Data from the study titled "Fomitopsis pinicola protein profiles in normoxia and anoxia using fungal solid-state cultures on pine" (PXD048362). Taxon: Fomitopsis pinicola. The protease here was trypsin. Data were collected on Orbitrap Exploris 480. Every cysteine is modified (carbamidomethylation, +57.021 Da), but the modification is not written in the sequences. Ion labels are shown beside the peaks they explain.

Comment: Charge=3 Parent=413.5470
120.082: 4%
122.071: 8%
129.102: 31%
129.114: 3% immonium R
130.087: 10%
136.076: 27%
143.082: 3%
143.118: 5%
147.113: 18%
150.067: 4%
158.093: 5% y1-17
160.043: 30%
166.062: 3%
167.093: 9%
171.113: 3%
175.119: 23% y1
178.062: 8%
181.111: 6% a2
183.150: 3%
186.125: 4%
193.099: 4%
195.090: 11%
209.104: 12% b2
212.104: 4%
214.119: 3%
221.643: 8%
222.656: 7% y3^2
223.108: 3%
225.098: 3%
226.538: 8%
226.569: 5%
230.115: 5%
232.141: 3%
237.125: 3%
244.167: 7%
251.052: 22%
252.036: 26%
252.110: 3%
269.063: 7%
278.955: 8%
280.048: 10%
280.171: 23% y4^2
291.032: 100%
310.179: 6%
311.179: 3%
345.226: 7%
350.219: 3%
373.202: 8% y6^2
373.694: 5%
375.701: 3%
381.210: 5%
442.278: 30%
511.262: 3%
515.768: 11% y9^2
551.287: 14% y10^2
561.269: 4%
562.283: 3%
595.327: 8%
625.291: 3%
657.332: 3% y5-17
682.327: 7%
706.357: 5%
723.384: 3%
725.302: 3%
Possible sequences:
1. HAAVDADDRLR (0.99)
PTMs: none | Precursor error: +2.3 ppm | Explained intensity: 18% | Backbone bonds with an ion: 6 of 10 | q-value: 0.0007 | Observed mass: 1237.619 Da | Residues whose order the peaks leave open: A3-D5, A6-D7, R9-L10